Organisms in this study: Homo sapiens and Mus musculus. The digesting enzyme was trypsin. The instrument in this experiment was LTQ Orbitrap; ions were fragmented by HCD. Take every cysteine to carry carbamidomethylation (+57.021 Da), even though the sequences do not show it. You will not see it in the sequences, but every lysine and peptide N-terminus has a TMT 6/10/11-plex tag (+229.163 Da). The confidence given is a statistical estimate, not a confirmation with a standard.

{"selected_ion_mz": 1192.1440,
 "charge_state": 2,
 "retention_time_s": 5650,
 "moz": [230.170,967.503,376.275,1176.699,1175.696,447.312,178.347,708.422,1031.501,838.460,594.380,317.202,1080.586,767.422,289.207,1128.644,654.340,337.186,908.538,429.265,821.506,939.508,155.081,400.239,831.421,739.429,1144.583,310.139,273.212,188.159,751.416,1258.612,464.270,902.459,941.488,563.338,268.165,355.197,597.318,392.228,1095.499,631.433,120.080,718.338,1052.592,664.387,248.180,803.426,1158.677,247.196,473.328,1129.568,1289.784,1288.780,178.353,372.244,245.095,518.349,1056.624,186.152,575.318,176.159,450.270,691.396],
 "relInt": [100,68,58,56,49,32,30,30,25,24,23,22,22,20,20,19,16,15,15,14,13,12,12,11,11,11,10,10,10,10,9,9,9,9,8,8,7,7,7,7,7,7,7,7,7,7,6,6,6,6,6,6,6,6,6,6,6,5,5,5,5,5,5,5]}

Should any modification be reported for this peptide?
Yes. On the peptide: oxidation on M2 and oxidation on M3.

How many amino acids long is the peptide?
Residues: 19.

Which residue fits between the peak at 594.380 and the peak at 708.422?
The peaks are 114.042 apart, matching asparagine (N) with residue mass 114.043.

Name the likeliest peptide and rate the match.
1. SM[Oxidation]M[Oxidation]GGGLAEIPGLSINFAK | near certain

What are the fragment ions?
y1+ +K	376.275
y2+ +A	447.312
y3+ +F	594.380
y4+ +N	708.422
y5+ +I	821.506
y6+ +S	908.538
y9+ +PGL	1175.696
y10+ +I	1288.780
b1+ +S	317.202
b9+	1095.499
y4-NH3+	691.396
y9-NH3+	1158.677
b2-CH4SO+	400.239
b6-CH4SO+	718.338
b7-CH4SO+	831.421
b8-CH4SO+	902.459
b9-CH4SO+	1031.501
b10-CH4SO+	1144.583
a1+	289.207
int. IPG	268.165
int. PGLS	355.197
immonium F	120.080
intact tag	230.170
y9+ isotope	1176.699
y10+ isotope	1289.784

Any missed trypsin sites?
None were missed.

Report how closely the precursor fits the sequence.
The deviation from the calculated m/z of 1192.1419 is +1.7 ppm.

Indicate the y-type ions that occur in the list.
y1, y2, y3, y4, y5, y6, y9 and y10.